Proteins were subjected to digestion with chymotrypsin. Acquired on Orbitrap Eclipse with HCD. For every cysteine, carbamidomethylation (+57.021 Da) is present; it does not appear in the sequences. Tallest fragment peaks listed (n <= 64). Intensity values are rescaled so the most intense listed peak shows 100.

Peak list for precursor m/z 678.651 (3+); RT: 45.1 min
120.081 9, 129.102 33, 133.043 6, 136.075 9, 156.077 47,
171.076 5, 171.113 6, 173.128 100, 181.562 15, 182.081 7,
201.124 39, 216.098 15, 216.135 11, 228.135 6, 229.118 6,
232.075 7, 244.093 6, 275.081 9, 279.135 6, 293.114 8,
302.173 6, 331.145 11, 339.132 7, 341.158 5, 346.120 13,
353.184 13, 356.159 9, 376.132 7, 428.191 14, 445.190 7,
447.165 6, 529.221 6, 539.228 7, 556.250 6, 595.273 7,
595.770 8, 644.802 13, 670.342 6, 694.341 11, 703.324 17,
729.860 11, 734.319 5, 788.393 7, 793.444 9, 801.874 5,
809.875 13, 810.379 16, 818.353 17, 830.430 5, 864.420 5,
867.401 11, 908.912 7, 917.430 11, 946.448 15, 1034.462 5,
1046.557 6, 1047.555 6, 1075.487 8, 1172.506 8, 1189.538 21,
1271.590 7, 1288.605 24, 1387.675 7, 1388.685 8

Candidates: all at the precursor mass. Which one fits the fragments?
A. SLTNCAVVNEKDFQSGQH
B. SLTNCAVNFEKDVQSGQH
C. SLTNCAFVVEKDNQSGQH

The answer is A, SLTNCAVVNEKDFQSGQH.

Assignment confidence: 99%
Peak labels: 120.081 imm F, 133.043 imm C(cam), 156.077 y1, 171.113 int. AV, 173.128 a2, 201.124 b2, 216.098 int. TN, 232.075 int. CA, 244.093 int. NE, 275.081 int. NC, 302.173 b3, 331.145 int. CAV, 341.158 y3, 346.120 int. NCA, 376.132 int. TNC, 428.191 y4, 445.190 int. NCAV, 539.228 y5-NH3, 556.250 y5, 595.273 y10++, 595.770 y10++ isotope, 644.802 y11++, 694.341 y12++, 703.324 y6, 729.860 y13++, 809.875 y14++, 810.379 y14++ isotope, 818.353 y7, 867.401 b16-NH3++, 908.912 y16-NH3++, 917.430 y16++, 946.448 y8, 1075.487 y9, 1172.506 y10-NH3, 1189.538 y10, 1271.590 y11-NH3, 1288.605 y11, 1387.675 y12, 1388.685 y12 isotope